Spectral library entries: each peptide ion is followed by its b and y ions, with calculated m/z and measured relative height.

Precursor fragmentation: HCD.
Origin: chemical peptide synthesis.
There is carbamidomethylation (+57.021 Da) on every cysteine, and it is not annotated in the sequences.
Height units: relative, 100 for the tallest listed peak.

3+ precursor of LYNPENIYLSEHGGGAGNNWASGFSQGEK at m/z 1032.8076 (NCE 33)
147.113 23 y1
276.155 4 y2
277.155 100 b2
333.177 41 y3
391.198 39 b3
461.235 18 y4
548.267 63 y5
617.293 21 b5
695.336 15 y6
731.336 7 b6
752.357 47 y7
839.389 93 y8
844.420 7 b7
880.890 21 y18^2+
910.427 85 y9
988.928 11 y20^2+
1045.470 25 y21^2+
1096.506 33 y10
1127.001 31 y22^2+
1183.543 12 y23^2+
1210.549 16 y11
1240.565 17 y24^2+
1305.086 8 y25^2+
1324.592 6 y12
1353.613 49 y26^2+
1381.613 18 y13
1382.623 14 b26^2+
1410.634 10 y27^2+
1411.134 13 b27^2+
1452.650 10 y14
1509.672 8 y15
1566.693 12 y16
1623.715 36 y17
1760.774 11 y18
1976.848 9 y20

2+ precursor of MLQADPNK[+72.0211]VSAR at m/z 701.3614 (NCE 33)
175.119 6 y1
245.132 8 b2
246.156 2 y2
333.188 10 y3
373.190 12 b3
422.238 9 y7^2+
432.257 9 y4
444.228 2 b4
479.751 1 y8^2+
559.254 2 b5
632.373 3 y5
746.416 3 y6
843.468 100 y7
958.495 25 y8
1029.532 31 y9
1157.591 15 y10
1270.675 1 y11

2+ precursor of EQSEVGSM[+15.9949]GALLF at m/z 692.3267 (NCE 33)
166.086 59 y1
258.108 34 b2
279.170 100 y2
345.140 10 b3
474.183 15 b4
573.251 17 b5
717.305 9 b7
921.362 43 b9
992.399 48 b10
1105.483 17 b11

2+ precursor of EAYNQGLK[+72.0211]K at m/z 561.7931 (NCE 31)
147.113 100 y1
201.087 41 b2
347.229 68 y2
364.150 5 b3
380.222 7 y6^2+
460.313 16 y3
461.753 7 y7^2+
478.193 4 b4
497.272 2 y8^2+
517.334 87 y4
606.252 1 b5
645.393 40 y5
663.273 2 b6
759.436 65 y6
776.357 1 b7
922.499 44 y7
993.536 7 y8

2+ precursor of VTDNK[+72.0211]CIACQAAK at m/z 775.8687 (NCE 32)
147.113 54 y1
201.123 69 b2
218.150 60 y2
289.187 64 y3
316.150 22 b3
395.674 2 b6^2+
417.246 34 y4
430.193 100 b4
567.750 1 b9^2+
577.276 2 y5
618.297 25 y10^2+
630.309 50 b5
648.313 2 y6
667.297 2 b11^2+
675.811 4 y11^2+
974.461 2 b8
1235.587 29 y10
1333.588 3 b11
1350.614 13 y11
1451.662 1 y12

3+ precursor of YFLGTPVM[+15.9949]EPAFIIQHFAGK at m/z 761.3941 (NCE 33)
147.113 5 y1
204.134 15 y2
275.171 15 y3
280.153 1 y5^2+
311.139 80 b2
400.724 2 y7^2+
422.240 24 y4
424.223 5 b3
457.266 2 y8^2+
481.245 3 b4
530.801 3 y9^2+
559.299 34 y5
582.292 2 b5
614.846 20 y11^2+
687.357 22 y6
752.884 14 y13^2+
778.413 2 b7
800.441 39 y7
802.419 5 y14^2+
850.945 51 y15^2+
901.469 12 y16^2+
913.525 24 y8
929.980 2 y17^2+
986.522 5 y18^2+
1060.594 21 y9
1131.631 11 y10
1222.581 2 b11
1228.684 100 y11
1357.726 23 y12
1504.762 14 y13
1603.830 3 y14
1700.883 2 y15

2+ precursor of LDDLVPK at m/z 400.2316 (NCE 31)
147.113 9 y1
229.118 23 b2
244.166 100 y2
286.176 1 y5^2+
343.234 7 y3
343.690 1 y6^2+
344.145 37 b3
456.318 6 y4
457.229 2 b4
556.298 2 b5
571.345 16 y5
653.350 2 b6
686.372 44 y6

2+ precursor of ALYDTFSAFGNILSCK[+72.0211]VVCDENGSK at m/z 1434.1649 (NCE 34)
147.113 20 y1
185.128 34 b2
234.145 11 y2
291.166 35 y3
405.209 67 y4
463.219 31 b4
534.252 100 y5
564.266 37 b5
649.279 95 y6
711.335 16 b6
798.367 29 b7
869.404 19 b8
926.432 19 y16^2+
1016.472 17 b9
1300.621 28 b12
1794.836 20 y15

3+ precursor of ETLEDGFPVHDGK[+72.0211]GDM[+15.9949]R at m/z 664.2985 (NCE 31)
175.119 37 y1
231.098 21 b2
322.154 71 y2
344.182 10 b3
347.663 3 y5^2+
494.203 10 y4
502.217 54 y8^2+
551.751 10 y9^2+
600.277 100 y10^2+
620.778 3 b11^2+
673.812 5 y11^2+
694.319 1 y5
702.322 38 y12^2+
751.340 22 y6
759.836 41 y13^2+
824.357 17 y14^2+
880.899 24 y15^2+
931.423 1 y16^2+
1003.426 19 y8
1102.495 17 y9
1199.547 32 y10
1403.637 1 y12
1518.664 1 y13